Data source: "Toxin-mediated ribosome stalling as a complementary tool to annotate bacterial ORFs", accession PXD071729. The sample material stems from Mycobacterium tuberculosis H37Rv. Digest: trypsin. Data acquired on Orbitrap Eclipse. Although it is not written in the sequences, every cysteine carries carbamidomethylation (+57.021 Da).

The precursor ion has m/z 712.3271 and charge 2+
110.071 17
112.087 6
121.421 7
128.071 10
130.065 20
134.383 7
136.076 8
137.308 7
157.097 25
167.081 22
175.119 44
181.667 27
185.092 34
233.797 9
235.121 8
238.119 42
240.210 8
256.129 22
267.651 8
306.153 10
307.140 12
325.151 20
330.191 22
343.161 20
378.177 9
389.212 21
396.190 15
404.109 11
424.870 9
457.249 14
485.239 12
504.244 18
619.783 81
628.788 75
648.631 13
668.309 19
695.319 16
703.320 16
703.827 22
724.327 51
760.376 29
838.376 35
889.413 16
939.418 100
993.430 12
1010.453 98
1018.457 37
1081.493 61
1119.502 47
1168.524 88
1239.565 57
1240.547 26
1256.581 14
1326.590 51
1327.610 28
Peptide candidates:
1. PSASAATNGYDVDR [0.99]
Calculated monoisotopic mass: 1422.6375 Da | Backbone bonds with an ion: 11 of 13 | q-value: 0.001 | Species: Mycobacterium tuberculosis | Specificity: one end was not made by the enzyme | Stretches of unproven order: G9-Y10, V12-D13
Peak labels:
112.09 imm(R-NH3)
136.08 imm(Y)
157.10 a2
167.08 b2-H2O
175.12 y1
185.09 b2
238.12 b3-H2O
256.13 b3
325.15 b4-H2O
343.16 b4
389.21 y3
396.19 b5-H2O
485.24 b6
504.24 y4
703.32 precursor-H2O^2
703.83 precursor-H2O^2 M+1
724.33 y6
838.38 y7
939.42 y8
993.43 y9-NH3
1010.45 y9
1081.49 y10
1168.52 y11
1239.57 y12
1326.59 y13